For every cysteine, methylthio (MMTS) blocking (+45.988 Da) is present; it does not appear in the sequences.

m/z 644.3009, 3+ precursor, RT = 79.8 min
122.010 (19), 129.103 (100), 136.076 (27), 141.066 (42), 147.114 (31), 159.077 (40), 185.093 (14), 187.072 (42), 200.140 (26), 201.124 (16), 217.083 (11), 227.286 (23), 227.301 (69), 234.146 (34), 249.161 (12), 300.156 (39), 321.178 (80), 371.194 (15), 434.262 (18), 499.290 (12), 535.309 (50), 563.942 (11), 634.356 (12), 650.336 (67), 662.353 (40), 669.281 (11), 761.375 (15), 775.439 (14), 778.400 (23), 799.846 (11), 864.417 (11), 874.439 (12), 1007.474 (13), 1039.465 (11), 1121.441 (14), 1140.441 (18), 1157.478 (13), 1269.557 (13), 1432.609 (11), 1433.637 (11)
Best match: ADLAKYICDNQDTISSK (prob. 99%)
Mods: only the fixed ones; Calculated monoisotopic mass: 1929.8812 Da; Error: -0.2 ppm; Matched intensity: 75%; Backbone bonds with an ion: 15 of 16; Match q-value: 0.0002; Protein: Albumin (ALB, P02769); Measured neutral mass: 1929.881 Da; Order not shown by the fragments: A1-D2
Annotation:
122.010 19 none
129.103 100 y1-H2O
136.076 27 immonium Y
141.066 42 none
147.114 31 y1
159.077 40 a2
185.093 14 none
187.072 42 b2
200.140 26 AK internal
201.124 16 IS internal
217.083 11 DT internal
227.286 23 none
227.301 69 none
234.146 34 y2
249.161 12 none
300.156 39 b3
321.178 80 y3
371.194 15 b4
434.262 18 y4
499.290 12 b5
535.309 50 y5
563.942 11 none
634.356 12 a6
650.336 67 y6
662.353 40 b6
669.281 11 none
761.375 15 y7-NH3
775.439 14 b7
778.400 23 y7
799.846 11 none
864.417 11 y15-NH3^2
874.439 12 y8-H2O
1007.474 13 y9
1039.465 11 b9
1121.441 14 none
1140.441 18 none
1157.478 13 none
1269.557 13 y11
1432.609 11 y12
1433.637 11 none

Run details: Organism: Arabidopsis thaliana. Proteins were digested with trypsin. The instrument was Orbitrap Exploris 480, and the fragmentation method was HCD.